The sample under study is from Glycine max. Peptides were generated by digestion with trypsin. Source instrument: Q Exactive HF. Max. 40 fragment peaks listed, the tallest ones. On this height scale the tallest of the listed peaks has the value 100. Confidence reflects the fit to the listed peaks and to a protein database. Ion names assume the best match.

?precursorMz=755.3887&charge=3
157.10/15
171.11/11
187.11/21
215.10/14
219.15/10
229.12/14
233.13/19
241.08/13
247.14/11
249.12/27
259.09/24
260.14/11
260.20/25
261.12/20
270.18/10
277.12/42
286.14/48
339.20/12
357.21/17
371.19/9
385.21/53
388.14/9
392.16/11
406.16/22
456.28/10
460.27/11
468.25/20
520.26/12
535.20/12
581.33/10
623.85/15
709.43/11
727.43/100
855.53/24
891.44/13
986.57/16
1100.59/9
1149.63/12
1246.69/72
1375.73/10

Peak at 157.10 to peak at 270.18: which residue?
Taking the difference yields 113.08, in agreement with leucine or isoleucine (L/I), residue mass 113.08.

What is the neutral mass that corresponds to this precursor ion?
By the relation M = (m/z − 1.00728) × 3, M is 2263.144 Da.

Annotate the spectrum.
b2 157.10 | int GL 171.11 | int DV-CO 187.11 | int DV 215.10 | int VF-CO 219.15 | int LD 229.12 | int PY-CO 233.13 | int EE-H2O 241.08 | int VF 247.14 | int FE-CO 249.12 | int EE 259.09 | int MK 260.14 | y2 260.20 | int PY 261.12 | b3 270.18 | int FE 277.12 | int GLD 286.14 | int PGLA 339.20 | a4 357.21 | b4 385.21 | int EEE 388.14 | int PYM 392.16 | int FEE 406.16 | y4 460.27 | int PGLAE 468.25 | int PYMK 520.26 | int FEEE 535.20 | int PGLAEL 581.33 | y11++ 623.85 | y7-H2O 709.43 | y7 727.43 | y8 855.53 | y9 986.57 | y10 1149.63 | y11 1246.69 | y12 1375.73

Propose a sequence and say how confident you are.
VGLDVFEEEPYMKPGLAELK
Match confidence: very strong, 99%
Runners-up: none close

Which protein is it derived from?
glycerate dehydrogenase (P42-1, Q84L66), residues 294 to 313 (other genes whose proteins hold it: 2).

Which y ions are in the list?
y2, y4, y7, y8, y9, y10, y11 and y12.

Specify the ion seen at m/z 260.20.
m/z 260.20, ion y2, the last 2 residues (LK), charge 1+.